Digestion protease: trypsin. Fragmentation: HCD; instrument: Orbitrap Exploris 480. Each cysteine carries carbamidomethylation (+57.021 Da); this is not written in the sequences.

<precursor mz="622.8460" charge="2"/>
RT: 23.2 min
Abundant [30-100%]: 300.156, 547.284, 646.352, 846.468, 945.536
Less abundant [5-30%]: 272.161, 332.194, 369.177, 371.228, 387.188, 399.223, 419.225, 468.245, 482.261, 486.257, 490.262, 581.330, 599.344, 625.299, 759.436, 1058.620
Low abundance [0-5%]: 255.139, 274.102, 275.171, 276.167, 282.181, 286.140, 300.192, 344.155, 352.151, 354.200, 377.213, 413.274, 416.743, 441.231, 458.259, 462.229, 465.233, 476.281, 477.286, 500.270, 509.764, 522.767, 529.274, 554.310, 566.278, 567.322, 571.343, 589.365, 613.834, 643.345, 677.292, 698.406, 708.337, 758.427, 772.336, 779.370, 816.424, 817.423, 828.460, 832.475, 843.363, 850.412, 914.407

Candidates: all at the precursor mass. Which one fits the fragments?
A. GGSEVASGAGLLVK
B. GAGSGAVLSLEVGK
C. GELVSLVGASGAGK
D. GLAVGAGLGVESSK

C, which is GELVSLVGASGAGK.

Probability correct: 99%
Fragment assignments: y3 (275.171); y4 (332.194); y5 (419.225); y6 (490.262); y7 (547.284); y8 (646.352); y9 (759.436); y10 (846.468); y11 (945.536); y12 (1058.620); b3 (300.156); b4 (399.223); b5 (486.257); b6 (599.344); b7 (698.406); y7-H2O (529.274); y10-H2O (828.460); b5-H2O (468.245); b6-H2O (581.330); a3 (272.161); a4 (371.228); a5 (458.259); a6 (571.343); internal-LVS-H2O (282.181); internal-LVS (300.192); internal-LVSL (413.274)